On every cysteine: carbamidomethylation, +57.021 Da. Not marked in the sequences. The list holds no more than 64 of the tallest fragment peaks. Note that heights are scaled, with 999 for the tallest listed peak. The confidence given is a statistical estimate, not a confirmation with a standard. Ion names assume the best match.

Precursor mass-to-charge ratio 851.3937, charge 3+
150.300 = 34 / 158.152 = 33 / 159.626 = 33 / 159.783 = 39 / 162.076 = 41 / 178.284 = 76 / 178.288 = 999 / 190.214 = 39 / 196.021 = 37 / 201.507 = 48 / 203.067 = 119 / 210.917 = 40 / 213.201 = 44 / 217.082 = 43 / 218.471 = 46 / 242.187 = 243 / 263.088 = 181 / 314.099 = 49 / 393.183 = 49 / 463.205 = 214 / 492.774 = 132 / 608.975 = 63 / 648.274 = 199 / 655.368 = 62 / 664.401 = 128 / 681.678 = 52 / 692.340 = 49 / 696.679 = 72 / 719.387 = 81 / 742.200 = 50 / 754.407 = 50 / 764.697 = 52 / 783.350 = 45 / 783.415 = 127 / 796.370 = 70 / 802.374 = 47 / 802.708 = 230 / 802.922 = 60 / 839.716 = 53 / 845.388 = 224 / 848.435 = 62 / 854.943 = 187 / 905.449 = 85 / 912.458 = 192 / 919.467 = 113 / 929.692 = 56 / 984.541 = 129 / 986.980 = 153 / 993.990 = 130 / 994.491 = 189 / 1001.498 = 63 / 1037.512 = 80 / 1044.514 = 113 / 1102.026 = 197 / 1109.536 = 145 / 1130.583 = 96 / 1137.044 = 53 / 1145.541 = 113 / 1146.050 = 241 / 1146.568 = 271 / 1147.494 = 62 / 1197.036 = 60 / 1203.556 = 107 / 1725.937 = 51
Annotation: no assignments
ID: unidentified

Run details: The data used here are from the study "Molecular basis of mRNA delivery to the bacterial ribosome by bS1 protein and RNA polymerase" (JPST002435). Origin (species): Escherichia coli. Recorded for this sample: fraction: peptide SEC fraction 8. Enzyme used for proteolysis: trypsin. Spectra were acquired by HCD fragmentation; the instrument was Orbitrap Fusion Lumos.